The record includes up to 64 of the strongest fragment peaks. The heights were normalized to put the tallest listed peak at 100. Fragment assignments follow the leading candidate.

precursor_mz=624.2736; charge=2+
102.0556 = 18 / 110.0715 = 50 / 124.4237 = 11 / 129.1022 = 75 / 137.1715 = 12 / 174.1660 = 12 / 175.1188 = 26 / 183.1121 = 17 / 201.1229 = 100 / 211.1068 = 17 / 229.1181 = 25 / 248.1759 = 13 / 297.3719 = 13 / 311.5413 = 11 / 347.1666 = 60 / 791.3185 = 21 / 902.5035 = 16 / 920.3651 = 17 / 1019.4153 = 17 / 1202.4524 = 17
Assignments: none
Top candidate: unidentified
Precursor neutral mass: 1246.533 Da

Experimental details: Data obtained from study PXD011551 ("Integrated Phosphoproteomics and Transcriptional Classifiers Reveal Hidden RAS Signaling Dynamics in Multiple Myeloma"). This one is from Homo sapiens. Experimental condition: health: multiple myeloma; strain: MM.1S; extract: phosphopeptide enrichment (Fe3+-IMAC). Digestion protease: trypsin. Mass spectrometer Q Exactive Plus, fragmentation HCD.